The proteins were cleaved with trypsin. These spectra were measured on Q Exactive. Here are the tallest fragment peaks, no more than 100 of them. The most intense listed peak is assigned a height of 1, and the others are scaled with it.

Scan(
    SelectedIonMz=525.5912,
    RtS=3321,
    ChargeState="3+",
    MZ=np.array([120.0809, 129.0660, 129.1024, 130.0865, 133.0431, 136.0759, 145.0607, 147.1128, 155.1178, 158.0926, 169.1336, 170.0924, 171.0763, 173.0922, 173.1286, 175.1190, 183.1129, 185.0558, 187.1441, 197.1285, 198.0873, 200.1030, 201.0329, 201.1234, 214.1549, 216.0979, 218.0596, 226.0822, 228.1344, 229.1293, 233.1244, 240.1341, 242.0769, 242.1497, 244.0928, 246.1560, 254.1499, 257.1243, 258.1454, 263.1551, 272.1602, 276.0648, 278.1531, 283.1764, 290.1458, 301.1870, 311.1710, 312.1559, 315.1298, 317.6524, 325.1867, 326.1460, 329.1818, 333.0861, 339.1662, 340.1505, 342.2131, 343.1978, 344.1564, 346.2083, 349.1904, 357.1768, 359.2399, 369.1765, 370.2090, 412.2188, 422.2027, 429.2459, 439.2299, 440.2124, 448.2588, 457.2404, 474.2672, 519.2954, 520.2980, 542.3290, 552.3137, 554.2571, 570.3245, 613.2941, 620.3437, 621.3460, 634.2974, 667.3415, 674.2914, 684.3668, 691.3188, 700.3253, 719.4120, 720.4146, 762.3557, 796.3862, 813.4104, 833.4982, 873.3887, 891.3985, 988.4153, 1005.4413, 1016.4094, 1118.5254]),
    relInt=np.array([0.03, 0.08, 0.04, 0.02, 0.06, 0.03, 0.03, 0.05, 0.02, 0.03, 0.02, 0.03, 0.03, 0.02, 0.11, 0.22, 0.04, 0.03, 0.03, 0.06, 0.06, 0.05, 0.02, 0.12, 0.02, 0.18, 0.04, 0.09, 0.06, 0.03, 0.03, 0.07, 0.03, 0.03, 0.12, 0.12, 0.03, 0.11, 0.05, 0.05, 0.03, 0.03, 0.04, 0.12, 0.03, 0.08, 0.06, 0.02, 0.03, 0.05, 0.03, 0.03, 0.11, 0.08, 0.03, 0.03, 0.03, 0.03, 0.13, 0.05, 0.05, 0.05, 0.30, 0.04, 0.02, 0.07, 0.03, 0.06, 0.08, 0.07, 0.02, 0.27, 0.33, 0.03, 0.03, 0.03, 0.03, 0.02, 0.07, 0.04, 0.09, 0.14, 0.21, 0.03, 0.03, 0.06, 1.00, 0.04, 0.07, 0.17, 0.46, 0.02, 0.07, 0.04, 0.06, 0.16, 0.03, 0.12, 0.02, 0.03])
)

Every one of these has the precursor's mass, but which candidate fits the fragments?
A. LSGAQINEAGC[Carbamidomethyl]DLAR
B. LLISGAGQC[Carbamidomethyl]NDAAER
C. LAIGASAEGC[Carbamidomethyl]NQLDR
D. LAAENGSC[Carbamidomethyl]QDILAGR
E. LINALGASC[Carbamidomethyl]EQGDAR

Answer: A, LSGAQINEAGC[Carbamidomethyl]DLAR.

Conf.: 99%
Peak assignments:
691.3188  y6
762.3557  y7
474.2672  y4
359.2399  y3
457.2404  b5
175.1190  y1
634.2974  y5
891.3985  y8
344.1564  internal-SGAQ
201.1234  b2
244.0928  internal-NE
246.1560  y2
1005.4413  y9
257.1243  internal-GAQ
329.1818  b4
173.1286  a2
226.0822  internal-NE-H2O
301.1870  a4
129.0660  internal-GA
333.0861  internal-GC[Carbamidomethyl]D
439.2299  b5-H2O
440.2124  b5-NH3
570.3245  b6
813.4104  b8
240.1341  b3-H2O
873.3887  y8-H2O
311.1710  b4-H2O
133.0431  immonium C(cam)
684.3668  b7
228.1344  internal-IN
429.2459  a5
200.1030  internal-AQ
317.6524  y5++
357.1768  internal-INE
258.1454  b3
183.1129  b2-H2O
218.0596  internal-GC[Carbamidomethyl]
276.0648  internal-C[Carbamidomethyl]D
158.0926  y1-NH3
342.2131  y3-NH3
1118.5254  y10
242.1497  internal-QI
542.3290  a6
988.4153  y9-NH3
229.1293  y2-NH3
145.0607  internal-SG
674.2914  y6-NH3
552.3137  b6-H2O
339.1662  internal-INE-H2O
315.1298  internal-NEA
667.3415  b7-NH3
214.1549  internal-QI-CO
796.3862  b8-NH3
370.2090  internal-GAQI
Probable second peptide in the scan: GGTLVTAVAMK/2 at m/z 524.30, with y1 147.1128, b3 216.0979, y2 278.1531, y3 349.1904, y4 448.2588, y5 519.2954, y6 620.3437, y7 719.4120